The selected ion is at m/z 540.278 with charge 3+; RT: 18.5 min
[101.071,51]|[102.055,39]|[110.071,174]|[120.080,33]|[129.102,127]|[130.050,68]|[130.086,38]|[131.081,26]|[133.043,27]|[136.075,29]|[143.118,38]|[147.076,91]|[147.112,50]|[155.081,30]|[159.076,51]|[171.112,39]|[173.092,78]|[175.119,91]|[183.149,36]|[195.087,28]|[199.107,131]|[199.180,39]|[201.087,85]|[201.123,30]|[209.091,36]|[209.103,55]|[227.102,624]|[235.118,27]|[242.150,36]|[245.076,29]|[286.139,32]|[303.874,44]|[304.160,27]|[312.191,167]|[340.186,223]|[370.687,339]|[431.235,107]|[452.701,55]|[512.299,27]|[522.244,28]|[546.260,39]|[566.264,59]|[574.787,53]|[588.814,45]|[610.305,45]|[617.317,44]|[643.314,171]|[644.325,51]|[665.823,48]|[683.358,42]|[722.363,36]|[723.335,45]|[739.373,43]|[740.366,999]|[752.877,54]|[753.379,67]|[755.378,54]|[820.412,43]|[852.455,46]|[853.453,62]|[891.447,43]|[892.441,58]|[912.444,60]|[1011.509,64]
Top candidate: TGLQAHVW[Trp->Kynurenin]RPGAGHQ
Estimated confidence: 40%
Other contenders: something unlisted - 60%
Ions assigned: 147.076 (y1); 566.264 (y6); 722.363 (y7); 912.444 (y8); 1011.509 (y9); 574.787 (y10^2); 610.305 (y11^2); 159.076 (b2); 130.050 (y1-NH3); 665.823 (y12-NH3^2); 131.081 (a2); 101.071 (Q immonium); 110.071 (H immonium)

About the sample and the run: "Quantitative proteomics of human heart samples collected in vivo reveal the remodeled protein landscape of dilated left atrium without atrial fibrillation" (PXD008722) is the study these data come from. Biological source: Homo sapiens. Sample details: material: right atrium biopsy; clinical group: mitral valve regurgitation; fraction: 11. Peptides were produced with trypsin as the protease. Instrument: Q Exactive; fragmentation: HCD.